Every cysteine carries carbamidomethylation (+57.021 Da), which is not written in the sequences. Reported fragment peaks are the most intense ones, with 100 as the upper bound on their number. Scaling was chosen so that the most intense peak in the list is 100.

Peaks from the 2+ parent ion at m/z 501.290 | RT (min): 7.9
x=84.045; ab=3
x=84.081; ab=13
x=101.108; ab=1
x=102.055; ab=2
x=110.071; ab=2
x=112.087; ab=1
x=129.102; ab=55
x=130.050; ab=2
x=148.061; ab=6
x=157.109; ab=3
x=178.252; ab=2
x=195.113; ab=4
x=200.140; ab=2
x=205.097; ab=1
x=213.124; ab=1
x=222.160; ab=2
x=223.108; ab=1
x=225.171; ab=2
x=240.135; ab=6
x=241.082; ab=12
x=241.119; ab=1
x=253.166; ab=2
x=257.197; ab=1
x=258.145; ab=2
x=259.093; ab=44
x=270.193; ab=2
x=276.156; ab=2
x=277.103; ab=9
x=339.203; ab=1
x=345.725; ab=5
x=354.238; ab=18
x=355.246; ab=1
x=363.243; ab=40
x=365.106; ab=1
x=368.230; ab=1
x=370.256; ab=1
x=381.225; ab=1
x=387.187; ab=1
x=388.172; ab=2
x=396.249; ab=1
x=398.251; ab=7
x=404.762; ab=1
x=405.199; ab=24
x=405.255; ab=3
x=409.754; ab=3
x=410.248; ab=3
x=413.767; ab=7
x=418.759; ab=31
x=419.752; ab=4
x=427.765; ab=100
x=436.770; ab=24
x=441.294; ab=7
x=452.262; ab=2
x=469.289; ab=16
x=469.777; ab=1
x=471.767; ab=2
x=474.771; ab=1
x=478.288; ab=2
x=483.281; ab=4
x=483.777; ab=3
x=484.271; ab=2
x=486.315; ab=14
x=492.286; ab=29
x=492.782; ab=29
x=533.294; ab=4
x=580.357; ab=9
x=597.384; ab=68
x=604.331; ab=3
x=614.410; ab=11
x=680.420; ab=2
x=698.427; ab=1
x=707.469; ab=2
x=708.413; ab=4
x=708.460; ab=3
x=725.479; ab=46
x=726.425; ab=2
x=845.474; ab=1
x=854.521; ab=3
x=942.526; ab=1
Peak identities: {"148.061": "y1 +E", "277.103": "y2 +E", "405.199": "y3 +K", "533.294": "y4 +K", "604.331": "y5 +A", "845.474": "y7 +LQ", "270.193": "b2 +RL", "398.251": "b3 +Q", "469.289": "b4 +A", "597.384": "b5 +K", "725.479": "b6 +K", "363.243": "b6^2", "854.521": "b7 +E", "427.765": "b7^2", "130.050": "y1-H2O", "259.093": "y2-H2O", "387.187": "y3-H2O", "388.172": "y3-NH3", "258.145": "y4-H2O^2", "253.166": "b2-NH3", "381.225": "b3-NH3", "452.262": "b4-NH3", "580.357": "b5-NH3", "707.469": "b6-H2O", "354.238": "b6-H2O^2", "418.759": "b7-H2O^2", "370.256": "a3", "441.294": "a4", "492.286": "p-H2O^2", "492.782": "p-NH3^2", "200.140": "internal-AK", "257.197": "internal-KK", "84.045": "immonium E-H2O", "84.081": "immonium K-NH3", "101.108": "immonium K", "102.055": "immonium E", "112.087": "immonium R-NH3"}
Candidates, best first: {"RLQAKKEE": "99%"}
Theoretical neutral mass: 1000.5665 Da | Intensity explained: 72% | From protein: Large ribosomal subunit protein eL19 (RPL19, P84098) | Residues: 176-183 | Order not fixed by the main ion series: none

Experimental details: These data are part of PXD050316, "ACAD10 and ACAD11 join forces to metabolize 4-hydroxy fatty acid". Sample organism: Homo sapiens. The sample: material: cell lysate affinity pull-down; extract: anti-HA pull-down. Proteolysis: Glu-C. The mass spectrometer used was Orbitrap Fusion Lumos, with HCD as the fragmentation method.